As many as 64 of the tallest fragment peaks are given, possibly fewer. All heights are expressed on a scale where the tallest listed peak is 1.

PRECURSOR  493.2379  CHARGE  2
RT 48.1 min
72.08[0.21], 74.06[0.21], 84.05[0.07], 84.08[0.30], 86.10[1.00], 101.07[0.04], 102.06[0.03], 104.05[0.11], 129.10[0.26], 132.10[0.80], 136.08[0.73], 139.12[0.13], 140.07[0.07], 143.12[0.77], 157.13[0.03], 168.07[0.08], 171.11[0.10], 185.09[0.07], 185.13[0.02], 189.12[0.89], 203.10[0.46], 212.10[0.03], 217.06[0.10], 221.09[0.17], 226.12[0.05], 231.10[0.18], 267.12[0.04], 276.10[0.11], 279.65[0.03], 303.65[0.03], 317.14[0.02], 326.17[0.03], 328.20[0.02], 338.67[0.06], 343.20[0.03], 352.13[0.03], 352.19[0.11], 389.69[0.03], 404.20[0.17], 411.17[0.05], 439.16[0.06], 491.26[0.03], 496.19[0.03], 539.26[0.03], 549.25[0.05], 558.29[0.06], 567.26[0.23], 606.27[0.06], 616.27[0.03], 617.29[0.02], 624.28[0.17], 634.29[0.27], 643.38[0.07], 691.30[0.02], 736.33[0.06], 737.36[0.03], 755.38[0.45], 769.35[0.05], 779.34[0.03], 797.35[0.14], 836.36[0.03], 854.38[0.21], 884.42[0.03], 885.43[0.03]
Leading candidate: TEKSGMYGI [high, 99%]
Modified residues: none
Chemical formula: C42H68N10O15S
Calculated mass: 984.4586 Da
Mass error: +2.7 ppm
Matched intensity: 68%
Backbone bonds with an ion: 5 of 8
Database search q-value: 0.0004
Source protein: Protein CEBPZOS (CEBPZOS, A8MTT3)
Location: 59-67
What each peak is: a1 74.06, Imm-E-H2O 84.05, Imm-K-NH3 84.08, Imm-L/I 86.10, Imm-E 102.06, Imm-M 104.05, y1 132.10, Imm-Y 136.08, y2-H2O 171.11, y2 189.12, a2 203.10, internal-YG 221.09, b2 231.10, internal-SGM 276.10, internal-GMY 352.13, y3 352.19, internal-KSGM 404.20, internal-SGMY 439.16, b6-H2O 616.27, b6 634.29, y7 755.38, a7 769.35, b7-H2O 779.34, b7 797.35, b8-H2O 836.36, b8 854.38, y8 884.42

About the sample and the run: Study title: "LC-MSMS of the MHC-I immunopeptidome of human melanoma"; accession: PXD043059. Species: Homo sapiens. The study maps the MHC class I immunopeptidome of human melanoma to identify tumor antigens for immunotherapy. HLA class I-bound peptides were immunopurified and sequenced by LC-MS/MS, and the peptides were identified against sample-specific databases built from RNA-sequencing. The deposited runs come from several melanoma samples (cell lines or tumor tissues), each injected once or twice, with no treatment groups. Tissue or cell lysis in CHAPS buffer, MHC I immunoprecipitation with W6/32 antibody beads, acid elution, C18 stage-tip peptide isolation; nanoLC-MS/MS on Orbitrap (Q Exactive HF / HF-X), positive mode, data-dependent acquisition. Experimental condition: extract: MHC class I immunoprecipitated peptides. These peptides were analyzed without prior protease digestion.